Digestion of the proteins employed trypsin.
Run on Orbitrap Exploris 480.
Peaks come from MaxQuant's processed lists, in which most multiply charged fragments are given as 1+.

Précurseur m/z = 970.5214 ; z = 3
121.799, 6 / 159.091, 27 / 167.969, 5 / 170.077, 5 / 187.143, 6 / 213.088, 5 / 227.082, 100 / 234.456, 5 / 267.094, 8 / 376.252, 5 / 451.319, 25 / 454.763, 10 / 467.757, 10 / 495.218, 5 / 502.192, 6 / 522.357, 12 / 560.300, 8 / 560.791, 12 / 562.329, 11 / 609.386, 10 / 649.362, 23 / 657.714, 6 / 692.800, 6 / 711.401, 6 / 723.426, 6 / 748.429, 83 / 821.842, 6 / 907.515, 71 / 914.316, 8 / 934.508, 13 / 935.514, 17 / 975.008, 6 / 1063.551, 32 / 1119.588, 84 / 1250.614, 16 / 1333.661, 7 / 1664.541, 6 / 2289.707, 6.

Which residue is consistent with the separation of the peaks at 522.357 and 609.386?
They sit 87.029 apart, and that matches serine (S) (residue mass 87.032).

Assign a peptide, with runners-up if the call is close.
[TMTpro]-AWSVWEGETITLLPDPSNSAK[TMTpro]
How sure: very high

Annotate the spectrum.
y1 at 451.319 | y2 at 522.357 | y3 at 609.386 | y4 at 723.426 | y6 at 907.515 | y8 at 1119.588 | y8++ at 560.300 | b1 at 376.252 | b2 at 562.329 | b3 at 649.362 | b4 at 748.429 | b5 at 934.508 | b6 at 1063.551 | int. PD at 213.088 | int. WEGE at 502.192 | immonium W at 159.091

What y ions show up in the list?
y1, y2, y3, y4, y6 and y8.

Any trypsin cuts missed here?
No missed cleavages.

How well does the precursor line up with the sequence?
We calculate m/z 970.5229, so the error is -1.5 ppm.

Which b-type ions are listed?
b1, b2, b3, b4, b5 and b6.